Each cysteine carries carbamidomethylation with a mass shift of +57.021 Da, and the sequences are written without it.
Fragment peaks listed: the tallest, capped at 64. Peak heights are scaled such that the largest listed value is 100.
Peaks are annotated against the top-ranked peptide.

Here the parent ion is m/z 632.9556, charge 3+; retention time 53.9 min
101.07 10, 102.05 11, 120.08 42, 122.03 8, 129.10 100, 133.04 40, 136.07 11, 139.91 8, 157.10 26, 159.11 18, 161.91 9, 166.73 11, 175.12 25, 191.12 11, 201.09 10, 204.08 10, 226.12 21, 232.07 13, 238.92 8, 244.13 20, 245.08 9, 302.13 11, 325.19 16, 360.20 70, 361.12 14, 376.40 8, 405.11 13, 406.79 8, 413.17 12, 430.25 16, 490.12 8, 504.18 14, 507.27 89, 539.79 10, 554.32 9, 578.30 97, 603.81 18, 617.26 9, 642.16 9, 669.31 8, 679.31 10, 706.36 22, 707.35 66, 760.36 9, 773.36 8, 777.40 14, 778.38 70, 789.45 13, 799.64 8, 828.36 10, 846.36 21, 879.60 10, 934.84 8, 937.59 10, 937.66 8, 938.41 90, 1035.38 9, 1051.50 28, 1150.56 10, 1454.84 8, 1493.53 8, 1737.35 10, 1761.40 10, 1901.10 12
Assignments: {"175.12": "y1", "360.20": "y3", "507.27": "y4", "578.30": "y5", "707.35": "y6", "778.38": "y7", "938.41": "y8", "1051.50": "y9", "1150.56": "y10", "157.10": "b2", "244.13": "b3", "846.36": "b8", "226.12": "b3-18", "325.19": "b4-18", "129.10": "a2", "201.09": "internal-AQ(+0.98)", "204.08": "internal-CA-28", "232.07": "internal-CA", "245.08": "internal-DE", "302.13": "internal-SVD", "361.12": "internal-CAQ(+0.98)", "405.11": "internal-DEC", "504.18": "internal-VDEC", "101.07": "imm. Q", "102.05": "imm. E", "120.08": "imm. F", "133.04": "imm. C(cam)"}
First choice: GVSVDECVLCAQ(+0.98)AFGQR (0.99)
Modifications: deamidation on Q12; Theoretical neutral mass: 1895.8506 Da; Precursor mass error: -3.0 ppm; Intensity explained: 71%; Cleavages seen: 11 of 16; Protein: Formimidoyltransferase-cyclodeaminase (FTCD, O95954); Taxon: Homo sapiens; Precursor neutral mass: 1895.845 Da; Residues the ladder does not order: G1-V2, V4-C7, G15-Q16

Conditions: The sample comes from Homo sapiens. Conditions of this sample: clinical group: histologically normal; time: adult; material: liver; extract: basic reversed-phase peptide fractionation; method: basic reversed-phase fractionation, LTQ Orbitrap Velos; fraction: 11. Cleavage enzyme: trypsin. The technique used to fragment the peptides was HCD.